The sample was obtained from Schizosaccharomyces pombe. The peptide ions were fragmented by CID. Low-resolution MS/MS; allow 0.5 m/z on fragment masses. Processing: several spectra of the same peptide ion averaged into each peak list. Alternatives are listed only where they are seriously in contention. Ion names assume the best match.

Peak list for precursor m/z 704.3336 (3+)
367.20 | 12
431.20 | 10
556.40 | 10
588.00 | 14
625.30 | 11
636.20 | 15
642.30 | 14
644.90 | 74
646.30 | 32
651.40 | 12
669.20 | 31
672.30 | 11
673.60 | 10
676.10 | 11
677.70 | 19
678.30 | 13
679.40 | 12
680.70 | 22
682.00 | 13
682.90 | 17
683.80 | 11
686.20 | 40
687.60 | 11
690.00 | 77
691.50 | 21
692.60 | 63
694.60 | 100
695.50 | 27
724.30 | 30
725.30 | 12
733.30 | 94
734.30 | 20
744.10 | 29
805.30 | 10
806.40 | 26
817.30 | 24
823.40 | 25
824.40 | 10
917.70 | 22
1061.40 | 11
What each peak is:
367.20: y6^2+
431.20: y3
588.00: y10^2+
625.30: b5
644.90: y11^2+
646.30: y5
690.00: b12^2+
694.60: y12^2+
724.30: b6
725.30: b6 M+1
733.30: y6
734.30: y6 M+1
744.10: y13^2+
806.40: b7-NH3
817.30: y14^2+
823.40: b7
824.40: b7 M+1
917.70: y16^2+
1061.40: y9
Putative IDs:
- YNSLFVVNIDNVSSQQM(+15.99)H, probability 0.99
Mods: oxidation on M17
Cleavages seen: 10 of 17
Protein match: Large ribosomal subunit protein uL10 (rpp0, O74864)
Stretches of unproven order: Y1-N2, S3-L4, D10-V12, S14-Q15, Q16-H18